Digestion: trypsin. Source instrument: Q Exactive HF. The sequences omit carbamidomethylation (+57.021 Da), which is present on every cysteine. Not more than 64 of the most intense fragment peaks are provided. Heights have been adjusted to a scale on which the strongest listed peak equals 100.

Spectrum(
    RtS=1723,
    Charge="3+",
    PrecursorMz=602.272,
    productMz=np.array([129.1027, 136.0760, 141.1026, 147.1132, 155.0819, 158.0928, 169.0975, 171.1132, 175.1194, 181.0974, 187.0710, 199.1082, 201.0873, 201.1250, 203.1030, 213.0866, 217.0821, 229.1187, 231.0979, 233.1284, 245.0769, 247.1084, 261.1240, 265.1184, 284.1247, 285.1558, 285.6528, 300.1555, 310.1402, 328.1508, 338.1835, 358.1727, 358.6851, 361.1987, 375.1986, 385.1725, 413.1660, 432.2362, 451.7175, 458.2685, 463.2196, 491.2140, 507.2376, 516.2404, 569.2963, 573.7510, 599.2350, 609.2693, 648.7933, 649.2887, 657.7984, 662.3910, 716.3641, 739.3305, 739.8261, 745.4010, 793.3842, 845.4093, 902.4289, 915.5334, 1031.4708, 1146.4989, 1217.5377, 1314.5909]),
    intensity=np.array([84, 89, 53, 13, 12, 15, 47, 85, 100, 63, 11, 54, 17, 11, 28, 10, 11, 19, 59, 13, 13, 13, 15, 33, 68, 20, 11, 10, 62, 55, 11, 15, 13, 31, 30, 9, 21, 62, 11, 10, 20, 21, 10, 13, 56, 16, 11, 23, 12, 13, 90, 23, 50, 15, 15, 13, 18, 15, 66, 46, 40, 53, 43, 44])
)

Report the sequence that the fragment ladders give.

Precursor: m/z 602.272; charge: 3+; neutral mass: 1803.794 Da.

Start at 19.018 (water plus a proton) and follow the y series from the C-terminus:
y1 175.1194: +156.1016 = R
y2 361.1987: +186.0793 = W
y3 432.2362: +71.0375 = A
y4 569.2963: +137.0601 = H
y5 716.3641: +147.0678 = F
y6 845.4093: +129.0452 = E
y7 902.4289: +57.0196 = G
y8 1031.4708: +129.0419 = E
y9 1146.4989: +115.0281 = D
y10 1217.5377: +71.0388 = A
y11 1314.5909: +97.0532 = P
Difference between MH+ and the last y ion: 490.21 = an unread stretch

b ladder, read from the N-terminal end, beginning with a proton (1.007):
b2 199.1082: +198.1009 = maybe P + T; order not shown
b3 328.1508: +129.0426 = E
b4 491.2140: +163.0632 = Y

What the steps support is [198.1009 Da]EYPADEGEFHAWR; they leave the rest open.

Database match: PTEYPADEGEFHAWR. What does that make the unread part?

198.1009: PT, 198.100 by calculation
The whole peptide comes to 1803.785 Da, against 1803.794 measured.

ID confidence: high
Assigned peaks:
mz,ion
136.0760,immonium Y
141.1026,PA-28 internal
158.0928,y1-17
169.0975,PA internal
171.1132,a2
175.1194,y1
181.0974,b2-18
187.0710,AD internal
199.1082,b2
203.1030,TE-28 internal
213.0866,TE-18 internal
217.0821,DE-28 internal
231.0979,TE internal
233.1284,YP-28 internal
245.0769,DE internal
261.1240,YP internal
284.1247,PAD internal
300.1555,a3
310.1402,b3-18
328.1508,b3
358.6851,y5^2
361.1987,y2
413.1660,PADE internal
432.2362,y3
451.7175,y7^2
463.2196,a4
491.2140,b4
507.2376,y8-18^2
516.2404,y8^2
569.2963,y4
573.7510,y9^2
599.2350,PADEGE internal
609.2693,y10^2
648.7933,y11-18^2
649.2887,y11-17^2
657.7984,y11^2
716.3641,y5
739.3305,y12^2
739.8261,y12^2+i
845.4093,y6
902.4289,y7
1031.4708,y8
1146.4989,y9
1217.5377,y10
1314.5909,y11